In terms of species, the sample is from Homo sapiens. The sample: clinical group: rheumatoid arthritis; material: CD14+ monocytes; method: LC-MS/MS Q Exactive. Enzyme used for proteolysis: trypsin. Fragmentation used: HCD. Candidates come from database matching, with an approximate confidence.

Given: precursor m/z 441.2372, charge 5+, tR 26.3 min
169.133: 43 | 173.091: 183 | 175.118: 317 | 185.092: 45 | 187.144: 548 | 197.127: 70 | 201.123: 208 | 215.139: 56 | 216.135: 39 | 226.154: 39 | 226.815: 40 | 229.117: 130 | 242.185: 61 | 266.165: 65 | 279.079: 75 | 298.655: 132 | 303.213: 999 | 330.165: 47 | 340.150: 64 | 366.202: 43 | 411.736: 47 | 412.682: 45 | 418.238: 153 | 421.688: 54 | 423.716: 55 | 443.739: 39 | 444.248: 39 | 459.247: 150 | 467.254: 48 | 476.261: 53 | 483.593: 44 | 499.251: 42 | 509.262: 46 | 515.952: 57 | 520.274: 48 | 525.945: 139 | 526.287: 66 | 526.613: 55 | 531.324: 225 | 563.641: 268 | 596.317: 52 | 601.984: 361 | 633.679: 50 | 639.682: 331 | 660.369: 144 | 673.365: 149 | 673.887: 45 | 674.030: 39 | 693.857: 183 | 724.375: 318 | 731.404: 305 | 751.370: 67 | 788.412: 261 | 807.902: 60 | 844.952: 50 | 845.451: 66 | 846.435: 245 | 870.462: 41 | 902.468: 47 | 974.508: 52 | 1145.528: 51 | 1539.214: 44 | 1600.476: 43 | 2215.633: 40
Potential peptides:
  [+42.0106]-AATLDLKSKEEKDAELDKR, 0.99
Molecular formula: C93H160N26O35; Calculated mass: 2201.1539 Da; Error: -2.0 ppm; Share of listed intensity explained: 76%; Bonds covered: 14 of 18; Protein match: Coiled-coil domain-containing protein 9 (CCDC9, Q9Y3X0); Position in protein: 2-20; Taxon: Homo sapiens; Precursor neutral mass: 2201.150 Da; Residues whose order the peaks leave open: A1-A2, S8-E11
Ions assigned: 173.091 (int(AT)), 175.118 (y1), 185.092 (b2), 187.144 (int(TL-28)), 197.127 (int(TL-18)), 201.123 (int(LD-28)), 215.139 (int(TL)), 216.135 (int(KS)), 229.117 (int(LD)), 242.185 (int(LK)), 266.165 (y4^2+), 303.213 (y2), 330.165 (int(TLD)), 366.202 (y6^2+), 418.238 (y3), 423.716 (y7^2+), 525.945 (y13^3+), 531.324 (y4), 563.641 (y14^3+), 601.984 (y15^3+), 639.682 (y16^3+), 660.369 (y5), 673.365 (y17^3+), 724.375 (y12^2+), 731.404 (y6), 788.412 (y13^2+), 844.952 (y14^2+), 845.451 (y14^2+ M+1), 846.435 (y7), 902.468 (y15^2+), 974.508 (y8)